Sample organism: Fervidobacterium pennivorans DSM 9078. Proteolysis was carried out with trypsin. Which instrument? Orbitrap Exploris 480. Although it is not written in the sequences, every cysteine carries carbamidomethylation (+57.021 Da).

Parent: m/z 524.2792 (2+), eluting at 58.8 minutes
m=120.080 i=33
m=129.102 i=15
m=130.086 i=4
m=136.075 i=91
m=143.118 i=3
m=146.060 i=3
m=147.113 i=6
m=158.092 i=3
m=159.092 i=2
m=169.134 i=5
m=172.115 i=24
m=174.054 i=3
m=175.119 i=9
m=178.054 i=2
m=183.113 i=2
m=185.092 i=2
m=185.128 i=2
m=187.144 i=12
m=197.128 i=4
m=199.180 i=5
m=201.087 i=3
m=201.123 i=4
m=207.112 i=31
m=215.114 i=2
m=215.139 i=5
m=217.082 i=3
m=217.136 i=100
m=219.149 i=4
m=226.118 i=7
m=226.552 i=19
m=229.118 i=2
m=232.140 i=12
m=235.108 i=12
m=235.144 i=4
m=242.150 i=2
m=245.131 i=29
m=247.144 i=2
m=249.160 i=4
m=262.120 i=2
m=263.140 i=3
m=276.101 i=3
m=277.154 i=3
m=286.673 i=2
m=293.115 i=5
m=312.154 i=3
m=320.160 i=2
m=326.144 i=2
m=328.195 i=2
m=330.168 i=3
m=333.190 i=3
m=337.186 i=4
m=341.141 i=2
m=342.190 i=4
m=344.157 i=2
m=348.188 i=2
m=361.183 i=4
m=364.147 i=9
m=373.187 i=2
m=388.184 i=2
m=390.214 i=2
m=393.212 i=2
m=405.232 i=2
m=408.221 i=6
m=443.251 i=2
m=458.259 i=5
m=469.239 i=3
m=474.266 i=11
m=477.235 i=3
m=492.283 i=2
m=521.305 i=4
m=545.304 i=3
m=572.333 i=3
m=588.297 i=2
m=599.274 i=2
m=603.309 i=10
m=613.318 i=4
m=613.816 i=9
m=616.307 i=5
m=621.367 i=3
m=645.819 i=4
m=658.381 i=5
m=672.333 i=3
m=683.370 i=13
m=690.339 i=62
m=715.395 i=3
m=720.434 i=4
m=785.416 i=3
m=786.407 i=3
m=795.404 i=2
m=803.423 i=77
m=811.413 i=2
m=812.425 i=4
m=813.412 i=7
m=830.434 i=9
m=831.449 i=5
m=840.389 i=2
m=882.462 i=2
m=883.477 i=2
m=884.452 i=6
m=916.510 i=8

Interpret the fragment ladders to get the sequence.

Precursor neutral mass is 1046.544 Da (m/z 524.2792, charge state 2+).

From a start of water plus a proton (19.018), the y ions read from the C-terminal end:
y1 175.119: +156.101 = R
y2 232.140: +57.021 = G
y3 361.183: +129.043 = E
y4 474.266: +113.083 = L/I
y5 603.309: +129.043 = E
y6 690.339: +87.030 = S
y7 803.423: +113.084 = L/I
y8 916.510: +113.087 = L/I
MH+ exceeds the last y ion by 131.04, corresponding to M

It matches MIISELEGR, which is 1046.543 Da by calculation. Telling L from I takes more than these masses.

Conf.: 99%
Assignments: 217.14 -> a2, 803.42 -> y7, 690.34 -> y6, 245.13 -> b2, 232.14 -> y2, 474.27 -> y4, 603.31 -> y5, 175.12 -> y1, 916.51 -> y8, 201.12 -> internal-IS, 361.18 -> y3, 158.09 -> y1-NH3, 217.08 -> internal-SE, 330.17 -> internal-ISE, 312.15 -> internal-ISE-H2O, 672.33 -> y6-H2O, 785.42 -> y7-H2O, 183.11 -> internal-IS-H2O, 215.11 -> y2-NH3, 393.21 -> y7-H2O++, 443.25 -> internal-IISE, 344.16 -> y3-NH3